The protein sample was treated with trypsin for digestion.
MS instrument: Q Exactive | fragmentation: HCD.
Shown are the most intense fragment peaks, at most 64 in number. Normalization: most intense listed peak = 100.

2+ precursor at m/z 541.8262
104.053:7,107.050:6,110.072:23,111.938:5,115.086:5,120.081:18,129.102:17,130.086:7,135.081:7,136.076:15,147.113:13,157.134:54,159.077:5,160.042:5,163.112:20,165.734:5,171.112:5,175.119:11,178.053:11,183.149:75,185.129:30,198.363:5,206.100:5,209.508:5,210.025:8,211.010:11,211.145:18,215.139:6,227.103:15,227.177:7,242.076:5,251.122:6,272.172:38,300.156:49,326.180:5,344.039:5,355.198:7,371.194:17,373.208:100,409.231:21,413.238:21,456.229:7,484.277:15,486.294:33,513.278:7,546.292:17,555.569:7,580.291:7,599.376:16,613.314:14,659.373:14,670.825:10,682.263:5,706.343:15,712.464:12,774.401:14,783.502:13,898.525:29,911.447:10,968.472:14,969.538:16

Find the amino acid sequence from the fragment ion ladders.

A precursor at m/z 541.8262 with charge 2+ means a neutral mass of 1081.638 Da.

The y series goes from the C-terminus, and its starting value is water plus a proton (19.018):
y1 147.113: +128.095 = K
y3 373.208: +226.095 = a gap consistent with E + P
y4 486.294: +113.086 = L/I
y5 599.376: +113.082 = L/I
y6 712.464: +113.088 = L/I
y7 783.502: +71.038 = A
y8 898.525: +115.023 = D
Gap between the last y ion and the whole peptide (MH+): 184.12 = a gap consistent with A + L/I

The b ions, taken from the N-terminus, build up from a proton (1.007):
b2 185.129: +184.122 = a gap consistent with A + L/I
b3 300.156: +115.027 = D
b4 371.194: +71.038 = A
b5 484.277: +113.083 = L/I

Result: {184.122}DALLL{226.095}K, incomplete where a mass is shown. L = Leu or Ile.

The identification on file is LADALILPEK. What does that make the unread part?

184.122 = LA (calculated 184.121)
226.095 = PE (calculated 226.095)
Peptide mass: 1081.638 Da (calculated).

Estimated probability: 0.99
Fragment assignments: y3 (373.21); int. LP-28 (183.15); a2 (157.13); b3 (300.16); y4 (486.29); b2 (185.13); y8 (898.53); int. DALI (413.24); int. LP (211.15); y1-18 (129.10); b4 (371.19); y5 (599.38); int. PE (227.10); b5 (484.28); y7 (783.50); y1 (147.11); y6 (712.46); int. LI (227.18); y1-17 (130.09); y3-18 (355.20)